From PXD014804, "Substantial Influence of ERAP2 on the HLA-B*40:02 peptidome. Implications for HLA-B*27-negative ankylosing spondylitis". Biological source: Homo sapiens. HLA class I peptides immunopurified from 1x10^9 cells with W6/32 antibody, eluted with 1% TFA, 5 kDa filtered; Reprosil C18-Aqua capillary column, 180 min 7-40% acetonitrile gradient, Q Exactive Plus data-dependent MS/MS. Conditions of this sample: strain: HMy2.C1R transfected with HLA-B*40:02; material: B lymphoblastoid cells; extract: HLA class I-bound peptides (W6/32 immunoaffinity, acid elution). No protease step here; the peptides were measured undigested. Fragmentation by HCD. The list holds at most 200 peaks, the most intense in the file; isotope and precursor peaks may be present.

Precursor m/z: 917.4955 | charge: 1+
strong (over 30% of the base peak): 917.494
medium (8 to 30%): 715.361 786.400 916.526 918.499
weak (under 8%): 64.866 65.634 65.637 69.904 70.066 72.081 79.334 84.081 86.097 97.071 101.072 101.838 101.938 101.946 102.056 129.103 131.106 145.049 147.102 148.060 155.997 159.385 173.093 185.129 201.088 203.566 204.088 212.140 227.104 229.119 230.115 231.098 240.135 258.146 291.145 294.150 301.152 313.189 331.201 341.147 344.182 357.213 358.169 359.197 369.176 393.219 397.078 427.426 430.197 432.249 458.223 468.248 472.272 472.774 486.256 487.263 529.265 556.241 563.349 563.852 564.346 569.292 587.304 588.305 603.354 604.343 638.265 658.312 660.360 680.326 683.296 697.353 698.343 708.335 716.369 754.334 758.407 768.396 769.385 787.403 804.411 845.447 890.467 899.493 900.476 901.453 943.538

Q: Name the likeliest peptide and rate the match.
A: KEVETQAL
Probability correct: 0.99
Alternative assignments: none close

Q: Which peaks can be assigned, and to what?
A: immonium V 72.081; immonium K-NH3 84.081; immonium L/I 86.097; immonium Q 101.072; immonium E 102.056; y2-H2O 185.129; int. EV 229.119; int. TQ 230.115; int. ET 231.098; b2 258.146; int. TQA 301.152; y3-H2O 313.189; y3 331.201; b3 357.213; int. ETQA 430.197; y4 432.249; int. VETQ 458.223; b4-H2O 468.248; b4 486.256; b4 13C 487.263; b5-H2O 569.292; b5 587.304; b5 13C 588.305; y6 660.360; b6-H2O 697.353; b6-NH3 698.343; b6 715.361; b6 13C 716.369; a7 758.407; b7-H2O 768.396; b7-NH3 769.385; b7 786.400; b7 13C 787.403; parent-H2O 899.493; parent-NH3 900.476; parent 917.494; parent 13C 918.499